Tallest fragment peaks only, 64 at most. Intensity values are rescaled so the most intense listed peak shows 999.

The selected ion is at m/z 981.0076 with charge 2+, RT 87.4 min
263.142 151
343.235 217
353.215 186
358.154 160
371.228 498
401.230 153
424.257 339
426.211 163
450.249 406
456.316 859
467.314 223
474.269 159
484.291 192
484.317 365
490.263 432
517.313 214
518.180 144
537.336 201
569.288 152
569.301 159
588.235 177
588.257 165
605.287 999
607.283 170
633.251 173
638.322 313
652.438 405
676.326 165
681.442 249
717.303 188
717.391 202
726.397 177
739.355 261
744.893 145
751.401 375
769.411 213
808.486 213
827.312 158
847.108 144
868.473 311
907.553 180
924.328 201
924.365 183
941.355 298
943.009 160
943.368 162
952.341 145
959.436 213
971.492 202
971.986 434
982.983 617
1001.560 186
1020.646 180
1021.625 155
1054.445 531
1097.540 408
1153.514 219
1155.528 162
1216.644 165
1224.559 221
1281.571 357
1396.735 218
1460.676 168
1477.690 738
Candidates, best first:
1) ISLGLPVGAVINC[Trioxidation]ADNTGAK | 0.90
Mods: trioxidation on C13
Chemical formula: C82H141N23O30S
Backbone bonds with an ion: 11 of 19
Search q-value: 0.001
Taxon: Homo sapiens
Measured neutral mass: 1960.001 Da
Stretches of unproven order: I1-G4, P6-V7, N16-K20
Marked peaks:
263.142 151 ?
343.235 217 a4
353.215 186 b4-H2O
358.154 160 ?
371.228 498 b4
401.230 153 ?
424.257 339 int PVGAV
426.211 163 ?
450.249 406 ?
456.316 859 a5
467.314 223 ?
474.269 159 ?
484.291 192 ?
484.317 365 b5
490.263 432 y5
517.313 214 ?
518.180 144 ?
537.336 201 int PVGAVI
569.288 152 ?
569.301 159 ?
588.235 177 ?
588.257 165 y6-NH3
605.287 999 y6
607.283 170 ?
633.251 173 ?
638.322 313 ?
652.438 405 ?
676.326 165 y7
681.442 249 ?
717.303 188 ?
717.391 202 ?
726.397 177 ?
739.355 261 y15 2+
744.893 145 ?
751.401 375 ?
769.411 213 ?
808.486 213 b9
827.312 158 y8
847.108 144 ?
868.473 311 ?
907.553 180 b10
924.328 201 y9-NH3
924.365 183 ?
941.355 298 y9
943.009 160 ?
943.368 162 ?
952.341 145 ?
959.436 213 ?
971.492 202 ?
971.986 434 prec-H2O 2+
982.983 617 ?
1001.560 186 ?
1020.646 180 b11
1021.625 155 ?
1054.445 531 y10
1097.540 408 ?
1153.514 219 y11
1155.528 162 ?
1216.644 165 ?
1224.559 221 y12
1281.571 357 y13
1396.735 218 ?
1460.676 168 y15-NH3
1477.690 738 y15

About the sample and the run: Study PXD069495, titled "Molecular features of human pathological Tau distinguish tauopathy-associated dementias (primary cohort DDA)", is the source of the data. organism=Homo sapiens. enzyme=trypsin. Tandem mass spectra were obtained on timsTOF Pro.